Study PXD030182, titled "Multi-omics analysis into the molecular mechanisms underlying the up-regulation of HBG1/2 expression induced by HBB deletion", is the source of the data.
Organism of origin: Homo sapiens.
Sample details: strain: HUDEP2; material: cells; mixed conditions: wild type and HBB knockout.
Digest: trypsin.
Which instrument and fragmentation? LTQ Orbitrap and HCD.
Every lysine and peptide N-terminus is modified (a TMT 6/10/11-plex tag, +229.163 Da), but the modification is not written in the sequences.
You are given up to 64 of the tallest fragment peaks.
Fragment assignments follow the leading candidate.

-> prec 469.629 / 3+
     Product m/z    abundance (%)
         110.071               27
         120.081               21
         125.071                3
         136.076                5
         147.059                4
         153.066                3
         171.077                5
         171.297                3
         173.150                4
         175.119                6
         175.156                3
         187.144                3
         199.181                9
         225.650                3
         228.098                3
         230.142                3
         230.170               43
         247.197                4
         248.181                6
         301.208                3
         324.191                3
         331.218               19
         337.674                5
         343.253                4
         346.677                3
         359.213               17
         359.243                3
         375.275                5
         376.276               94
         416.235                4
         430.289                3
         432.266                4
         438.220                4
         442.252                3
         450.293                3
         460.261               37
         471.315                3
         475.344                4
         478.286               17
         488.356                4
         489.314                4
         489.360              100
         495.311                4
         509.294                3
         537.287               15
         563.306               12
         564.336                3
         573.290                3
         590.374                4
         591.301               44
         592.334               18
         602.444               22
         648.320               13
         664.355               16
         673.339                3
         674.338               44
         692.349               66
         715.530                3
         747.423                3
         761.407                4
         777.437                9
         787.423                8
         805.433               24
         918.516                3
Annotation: y1 376.276; y2 489.360; y3 602.444; y4 715.530; b1 359.213; b2 460.261; b3 591.301; b4 692.349; b5 805.433; b6 918.516; b2-18 442.252; b3-18 573.290; b4-18 674.338; b5-18 787.423; a1 331.218; a2 432.266; a3 563.306; a4 664.355; a5 777.437; cleaved tag 230.170
Interpretation: ETMTLILK, 0.99
Modifications: only the fixed ones
Chemical formula: C58[13C]8H117N11[15N]2O17S
Bond coverage: 7 of 7
Neutral mass: 1405.865 Da
Residues whose order the peaks leave open: none